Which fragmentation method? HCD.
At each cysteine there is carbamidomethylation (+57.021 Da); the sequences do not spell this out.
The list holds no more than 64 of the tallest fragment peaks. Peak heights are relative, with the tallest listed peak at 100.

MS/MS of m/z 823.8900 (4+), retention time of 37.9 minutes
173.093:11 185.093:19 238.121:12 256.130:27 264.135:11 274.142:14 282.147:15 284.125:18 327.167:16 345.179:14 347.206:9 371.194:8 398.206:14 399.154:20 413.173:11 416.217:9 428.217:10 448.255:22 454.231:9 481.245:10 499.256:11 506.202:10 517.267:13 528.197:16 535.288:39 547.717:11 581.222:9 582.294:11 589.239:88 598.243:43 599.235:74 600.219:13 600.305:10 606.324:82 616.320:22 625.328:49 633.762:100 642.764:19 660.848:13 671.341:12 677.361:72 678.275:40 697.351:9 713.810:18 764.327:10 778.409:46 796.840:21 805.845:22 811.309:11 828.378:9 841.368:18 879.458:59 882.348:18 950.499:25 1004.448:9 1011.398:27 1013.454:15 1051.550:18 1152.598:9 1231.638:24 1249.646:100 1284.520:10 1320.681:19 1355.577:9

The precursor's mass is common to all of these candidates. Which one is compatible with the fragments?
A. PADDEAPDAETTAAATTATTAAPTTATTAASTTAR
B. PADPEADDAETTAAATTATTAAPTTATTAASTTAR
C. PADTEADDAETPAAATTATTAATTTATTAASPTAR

Selected: A, PADDEAPDAETTAAATTATTAAPTTATTAASTTAR.

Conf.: 99%
Interpreted peaks: 1249.646 [y(13)], 606.324 [y(6)], 599.235 [b(6)], 677.361 [y(7)], 879.458 [y(9)], 625.328 [y(13)²⁺], 778.409 [y(8)], 678.275 [b(7)-H2O], 535.288 [y(5)], 1011.398 [b(10)], 256.130 [a(3)], 950.499 [y(10)], 1231.638 [y(13)-H2O], 448.255 [y(4)], 616.320 [y(13)-H2O²⁺], 399.154 [b(4)], 1320.681 [y(14)], 1051.550 [y(11)], 882.348 [b(9)], 284.125 [b(3)], 528.197 [b(5)], 274.142 [int(TTA)], 345.179 [int(TTAA)], 660.848 [y(14)²⁺], 811.309 [b(8)], 173.093 [int(TA)], 1284.520 [b(13)], 1152.598 [y(12)], 347.206 [y(3)], 581.222 [b(6)-H2O], 1355.577 [b(14)], 371.194 [int(APTT)]